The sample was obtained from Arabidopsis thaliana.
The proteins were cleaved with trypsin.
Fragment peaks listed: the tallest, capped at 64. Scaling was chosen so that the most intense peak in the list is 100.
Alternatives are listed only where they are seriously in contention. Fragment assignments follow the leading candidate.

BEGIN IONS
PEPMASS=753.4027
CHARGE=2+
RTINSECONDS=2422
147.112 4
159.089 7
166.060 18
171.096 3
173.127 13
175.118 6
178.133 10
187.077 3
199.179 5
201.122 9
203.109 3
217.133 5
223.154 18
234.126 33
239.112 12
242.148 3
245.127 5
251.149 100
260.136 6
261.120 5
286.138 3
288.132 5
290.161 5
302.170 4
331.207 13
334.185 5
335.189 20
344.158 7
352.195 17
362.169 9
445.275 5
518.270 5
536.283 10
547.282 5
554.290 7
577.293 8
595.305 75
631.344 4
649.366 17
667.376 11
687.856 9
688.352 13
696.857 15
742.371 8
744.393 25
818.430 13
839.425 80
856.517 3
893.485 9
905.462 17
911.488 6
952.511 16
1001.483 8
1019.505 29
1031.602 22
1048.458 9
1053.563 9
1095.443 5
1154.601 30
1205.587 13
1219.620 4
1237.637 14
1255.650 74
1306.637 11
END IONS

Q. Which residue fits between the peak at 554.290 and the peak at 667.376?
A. The residue matching the gap of 113.086 is leucine or isoleucine (L/I), residue mass 113.084.

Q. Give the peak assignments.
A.
| m/z | ion |
|---|---|
| 147.11 | y1 +K |
| 335.19 | y3 +TS |
| 595.31 | y5 +PY |
| 742.37 | y6 +F |
| 839.43 | y7 +P |
| 952.51 | y8 +L |
| 1053.56 | y9 +T |
| 1154.60 | y10 +T |
| 1255.65 | y11 +T |
| 696.86 | y12^2 +H |
| 251.15 | b2 +LH |
| 352.20 | b3 +T |
| 554.29 | b5 +TT |
| 667.38 | b6 +L |
| 911.49 | b8 +PF |
| 577.29 | y5-H2O |
| 518.27 | y9-H2O^2 |
| 1237.64 | y11-H2O |
| 687.86 | y12-H2O^2 |
| 334.19 | b3-H2O |
| 536.28 | b5-H2O |
| 649.37 | b6-H2O |
| 893.49 | b8-H2O |
| 223.15 | a2 |
| 744.39 | precursor-H2O^2 |
| 217.13 | internal-PF-CO |
| 239.11 | internal-HT |
| 245.13 | internal-PF |
| 261.12 | internal-PY |
| 344.16 | internal-PYT-H2O |
| 362.17 | internal-PYT |
| 688.35 | y12-H2O^2 isotope |

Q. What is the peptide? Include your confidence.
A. LHTTTLPFPYTSK - 99%

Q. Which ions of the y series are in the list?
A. y1, y3, y5, y6, y7, y8, y9, y10, y11 and y12.

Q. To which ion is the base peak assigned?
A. The peak at m/z 251.149 is assigned to b2, which represents the first 2 residues (LH), charge 1+.

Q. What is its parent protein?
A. Poly [ADP-ribose] polymerase (AT9943_LOCUS14638, A0A7G2EWU6), residues 1440 to 1452; number of other genes with the same peptide: 6.